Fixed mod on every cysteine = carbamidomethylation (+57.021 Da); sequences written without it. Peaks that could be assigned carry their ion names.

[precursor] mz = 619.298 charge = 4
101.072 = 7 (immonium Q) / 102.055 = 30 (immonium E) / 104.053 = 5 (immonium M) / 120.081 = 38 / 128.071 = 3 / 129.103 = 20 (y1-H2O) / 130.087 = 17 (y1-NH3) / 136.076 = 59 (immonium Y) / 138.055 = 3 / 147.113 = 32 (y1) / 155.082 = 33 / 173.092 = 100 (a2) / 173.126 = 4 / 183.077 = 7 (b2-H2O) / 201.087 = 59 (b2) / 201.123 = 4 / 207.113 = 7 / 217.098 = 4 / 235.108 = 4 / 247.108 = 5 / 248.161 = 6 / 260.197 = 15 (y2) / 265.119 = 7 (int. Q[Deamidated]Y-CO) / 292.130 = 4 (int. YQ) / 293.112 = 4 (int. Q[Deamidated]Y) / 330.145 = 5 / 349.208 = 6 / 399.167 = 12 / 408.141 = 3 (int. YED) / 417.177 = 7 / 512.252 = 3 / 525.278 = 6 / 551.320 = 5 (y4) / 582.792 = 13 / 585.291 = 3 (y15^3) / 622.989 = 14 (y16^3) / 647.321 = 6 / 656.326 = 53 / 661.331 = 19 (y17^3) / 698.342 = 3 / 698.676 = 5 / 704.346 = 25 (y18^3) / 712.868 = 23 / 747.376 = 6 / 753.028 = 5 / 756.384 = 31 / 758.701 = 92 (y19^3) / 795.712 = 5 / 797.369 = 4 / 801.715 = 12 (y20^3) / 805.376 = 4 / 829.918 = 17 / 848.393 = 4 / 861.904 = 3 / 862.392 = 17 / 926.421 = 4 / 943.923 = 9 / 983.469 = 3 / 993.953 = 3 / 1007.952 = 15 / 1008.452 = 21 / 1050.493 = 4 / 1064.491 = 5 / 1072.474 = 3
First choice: AQ[Deamidated]YEDIANRSRAEAESMYQIK (very likely, 85%)
Modifications: deamidation on Q2; Formula: C104H164N30O38S; Monoisotopic mass: 2473.1544 Da; Matched intensity: 56%; Taxon: Homo sapiens; Neutral mass: 2473.163 Da

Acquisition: Source organism: Homo sapiens. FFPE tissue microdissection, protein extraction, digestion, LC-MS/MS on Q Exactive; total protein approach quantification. Sample conditions: material: colorectal tissue, microdissected cells (FFPE); clinical group: cancer. Peptides were generated by digestion with trypsin. Spectra were acquired by HCD fragmentation.